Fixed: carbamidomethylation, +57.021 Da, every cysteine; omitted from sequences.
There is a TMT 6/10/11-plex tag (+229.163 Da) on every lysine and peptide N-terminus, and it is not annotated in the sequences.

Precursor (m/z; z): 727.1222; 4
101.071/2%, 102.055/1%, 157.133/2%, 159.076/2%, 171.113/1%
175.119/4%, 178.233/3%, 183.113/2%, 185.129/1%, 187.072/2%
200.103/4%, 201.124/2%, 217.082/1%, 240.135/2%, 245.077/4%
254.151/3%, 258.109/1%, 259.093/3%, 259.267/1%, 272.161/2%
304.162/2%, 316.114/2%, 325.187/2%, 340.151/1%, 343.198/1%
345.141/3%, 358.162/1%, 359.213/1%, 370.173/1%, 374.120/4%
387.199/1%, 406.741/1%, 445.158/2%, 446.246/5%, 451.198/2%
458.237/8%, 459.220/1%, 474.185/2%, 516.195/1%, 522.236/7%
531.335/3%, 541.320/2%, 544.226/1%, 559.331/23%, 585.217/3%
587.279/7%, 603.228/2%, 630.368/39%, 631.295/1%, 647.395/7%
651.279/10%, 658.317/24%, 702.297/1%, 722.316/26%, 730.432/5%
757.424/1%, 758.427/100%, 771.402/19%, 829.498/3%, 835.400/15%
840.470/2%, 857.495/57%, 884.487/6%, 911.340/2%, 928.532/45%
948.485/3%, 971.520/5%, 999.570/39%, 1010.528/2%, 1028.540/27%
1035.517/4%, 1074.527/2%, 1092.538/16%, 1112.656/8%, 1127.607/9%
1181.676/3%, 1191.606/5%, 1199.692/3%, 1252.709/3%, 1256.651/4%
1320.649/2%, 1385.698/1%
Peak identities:
| m/z | ion |
|---|---|
| 101.07 | imm Q |
| 102.06 | imm E |
| 157.13 | internal IA-28 |
| 159.08 | internal SA |
| 171.11 | internal VA |
| 175.12 | y1 |
| 183.11 | internal SI-18 |
| 185.13 | internal IA |
| 187.07 | internal AD |
| 200.10 | internal AQ |
| 201.12 | internal SI |
| 217.08 | internal DE-28 |
| 245.08 | internal DE |
| 254.15 | internal SIA-18 |
| 258.11 | internal AAD |
| 259.09 | internal EE |
| 272.16 | internal SIA |
| 304.16 | y2 |
| 316.11 | internal ADE |
| 340.15 | internal EEV-18 |
| 343.20 | internal AAIS |
| 345.14 | internal SAAD |
| 358.16 | internal EEV |
| 359.21 | b1 |
| 374.12 | internal DEE |
| 387.20 | y3-64 |
| 445.16 | internal ADEE |
| 446.25 | b2 |
| 451.20 | y3 |
| 458.24 | y4-64 |
| 522.24 | y4 |
| 531.34 | a3 |
| 541.32 | b3-18 |
| 559.33 | b3 |
| 587.28 | y5-64 |
| 630.37 | b4 |
| 651.28 | y5 |
| 658.32 | y6-64 |
| 722.32 | y6 |
| 730.43 | a5 |
| 758.43 | b5 |
| 771.40 | y7-64 |
| 829.50 | a6 |
| 835.40 | y7 |
| 840.47 | b6-17 |
| 857.50 | b6 |
| 884.49 | y8-64 |
| 928.53 | b7 |
| 948.49 | y8 |
| 971.52 | y9-64 |
| 999.57 | b8 |
| 1028.54 | y10-64 |
| 1035.52 | y9 |
| 1074.53 | y21^2 |
| 1092.54 | y10 |
| 1112.66 | b9 |
| 1127.61 | y11-64 |
| 1181.68 | b10-18 |
| 1191.61 | y11 |
| 1199.69 | b10 |
| 1252.71 | b11-18 |
| 1256.65 | y12-64 |
| 1320.65 | y12 |
| 1385.70 | y13-64 |
Peptide candidates:
  ESIAQVAAISAADEEVGSLIAEAM[+15.9949]ER	0.99
Molecular formula: C119[13C]4H206N31[15N]O46S
Monoisotopic mass: 2904.4589 Da
Error: +0.3 ppm
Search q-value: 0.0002
Order not shown by the fragments: A11-E14

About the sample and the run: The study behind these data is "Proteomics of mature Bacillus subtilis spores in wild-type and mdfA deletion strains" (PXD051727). The sample was sourced from Bacillus subtilis PY79. The study asks how metabolic differentiation during sporulation, which depends on the mdfA (yjbA) gene, affects the proteome of mature Bacillus subtilis spores. Wild-type and mdfA deletion spores were labelled with two TMT10plex tags (129C and 130N), combined, and split into eight high-pH reversed-phase fractions. Sample conditions: strain: PY79; material: mature spores; extract: high pH reversed-phase peptide fraction; fraction: 1. Digestion was done with trypsin. Spectra were acquired on Orbitrap Fusion.